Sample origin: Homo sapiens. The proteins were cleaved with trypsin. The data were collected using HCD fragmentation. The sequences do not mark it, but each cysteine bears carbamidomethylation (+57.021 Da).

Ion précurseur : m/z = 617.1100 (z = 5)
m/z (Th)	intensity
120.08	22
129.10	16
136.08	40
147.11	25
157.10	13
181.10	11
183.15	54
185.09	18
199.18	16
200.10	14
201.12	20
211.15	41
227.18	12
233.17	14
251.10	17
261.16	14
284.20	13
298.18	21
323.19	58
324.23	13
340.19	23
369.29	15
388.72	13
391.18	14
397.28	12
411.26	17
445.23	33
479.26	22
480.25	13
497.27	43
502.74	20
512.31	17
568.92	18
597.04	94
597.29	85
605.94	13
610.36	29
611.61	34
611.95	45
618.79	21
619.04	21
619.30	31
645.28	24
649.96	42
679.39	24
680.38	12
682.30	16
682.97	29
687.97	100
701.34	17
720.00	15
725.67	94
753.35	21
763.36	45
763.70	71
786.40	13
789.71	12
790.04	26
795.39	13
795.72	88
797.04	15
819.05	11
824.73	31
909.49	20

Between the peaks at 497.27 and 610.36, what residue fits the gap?
Gap: 113.09 | Match: leucine or isoleucine (L/I) | Residue mass: 113.08

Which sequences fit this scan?
QASPLISPLLNDQACPRTDDEDEGRRK
ID confidence: firm

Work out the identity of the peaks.
y1-H2O 129.10
y1 147.11
int SP-CO 157.10
int PL-CO 183.15
int SP 185.09
int LI-CO 199.18
b2 200.10
int IS 201.12
int PL 211.15
int LI 227.18
int SPL 298.18
y5²⁺ 323.19
int PLI 324.23
int SPLI 411.26
y7²⁺ 445.23
b5-H2O 479.26
b5-NH3 480.25
b5 497.27
y8²⁺ 502.74
y14³⁺ 568.92
b6 610.36
y15³⁺ 611.61
y15³⁺ iso1 611.95
y16³⁺ 649.96
b7-H2O 679.39
y17³⁺ 687.97
y18³⁺ 725.67
y19³⁺ 763.36
y19³⁺ iso1 763.70
y20³⁺ 795.72
y21³⁺ 824.73

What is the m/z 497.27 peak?
The peak at m/z 497.27 is the ion b5, which here means the first 5 residues (QASPL), charge 1+.

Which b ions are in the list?
b2, b5 and b6.

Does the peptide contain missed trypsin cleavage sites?
After R17, R25 and R26; 3 in total.

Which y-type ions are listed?
y1, y5, y7, y8, y14, y15, y16, y17, y18, y19, y20 and y21.